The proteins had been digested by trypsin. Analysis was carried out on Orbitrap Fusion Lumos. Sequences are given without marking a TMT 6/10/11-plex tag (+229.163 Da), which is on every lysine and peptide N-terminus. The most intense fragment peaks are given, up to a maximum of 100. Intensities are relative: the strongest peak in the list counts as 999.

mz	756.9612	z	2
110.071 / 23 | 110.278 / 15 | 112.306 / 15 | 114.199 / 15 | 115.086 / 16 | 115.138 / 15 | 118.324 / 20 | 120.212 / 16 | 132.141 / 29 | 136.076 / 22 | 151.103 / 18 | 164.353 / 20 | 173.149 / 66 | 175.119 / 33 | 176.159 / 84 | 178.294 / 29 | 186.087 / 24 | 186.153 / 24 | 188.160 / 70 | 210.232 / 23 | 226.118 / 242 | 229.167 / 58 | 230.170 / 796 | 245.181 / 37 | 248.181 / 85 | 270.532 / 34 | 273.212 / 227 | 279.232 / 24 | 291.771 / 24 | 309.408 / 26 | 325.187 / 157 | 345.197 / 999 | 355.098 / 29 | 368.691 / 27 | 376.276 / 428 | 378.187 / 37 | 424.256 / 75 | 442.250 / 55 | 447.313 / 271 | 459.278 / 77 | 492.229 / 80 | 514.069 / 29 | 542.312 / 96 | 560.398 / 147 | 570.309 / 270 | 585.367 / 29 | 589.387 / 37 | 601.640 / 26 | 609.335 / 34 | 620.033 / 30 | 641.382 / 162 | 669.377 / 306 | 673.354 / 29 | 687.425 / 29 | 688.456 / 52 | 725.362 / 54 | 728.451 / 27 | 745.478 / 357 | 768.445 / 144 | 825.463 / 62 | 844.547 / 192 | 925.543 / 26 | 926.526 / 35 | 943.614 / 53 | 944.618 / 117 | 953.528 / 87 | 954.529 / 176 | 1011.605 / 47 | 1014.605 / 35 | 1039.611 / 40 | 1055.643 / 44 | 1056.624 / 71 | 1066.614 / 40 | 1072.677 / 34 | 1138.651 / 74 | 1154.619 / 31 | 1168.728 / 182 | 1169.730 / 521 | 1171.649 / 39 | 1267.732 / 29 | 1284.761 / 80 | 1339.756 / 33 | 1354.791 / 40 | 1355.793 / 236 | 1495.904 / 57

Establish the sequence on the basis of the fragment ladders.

The precursor's neutral mass is 1511.908 Da, given m/z 756.9612 and charge 2+.

Start at 19.018 (water plus a proton) and follow the y series from the C-terminus:
y1 376.276: +357.258 = K(+229.16)
y2 447.313: +71.037 = A
y3 560.398: +113.085 = L/I
y4 688.456: +128.058 = Q
y5 745.478: +57.022 = G
y6 844.547: +99.069 = V
y7 943.614: +99.067 = V
y9 1168.728: +225.114 = a gap that could be P + Q
Taking the last y ion from MH+ leaves 344.19 = D with the terminal +229.16

b series, read from the N-terminus, starting from a proton (1.007):
b1 345.197: +344.190 = D with the terminal +229.16
b2 442.250: +97.053 = P
b3 570.309: +128.059 = Q
b4 669.377: +99.068 = V
b5 768.445: +99.068 = V
b6 825.463: +57.018 = G
b7 953.528: +128.065 = Q
b8 1066.614: +113.086 = L/I
Step from the final b ion to the whole peptide (MH+ - H2O): 428.29 = a gap that could be A + K(+229.16)

The matched peptide reads DPQVVGQLAK and has a calculated mass of 1511.908 Da. Telling L from I takes more than these masses.

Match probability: 0.99
Fragment assignments: 186.09 = internal-GQ, 226.12 = internal-PQ, 230.17 = whole tag, 325.19 = internal-PQV, 345.20 = b1, 376.28 = y1, 424.26 = internal-PQVV, 442.25 = b2, 447.31 = y2, 542.31 = a3, 560.40 = y3, 570.31 = b3, 609.34 = internal-PQVVGQ, 641.38 = a4, 669.38 = b4, 688.46 = y4, 728.45 = y5-NH3, 745.48 = y5, 768.45 = b5, 825.46 = b6, 844.55 = y6, 943.61 = y7, 953.53 = b7, 1066.61 = b8, 1168.73 = y9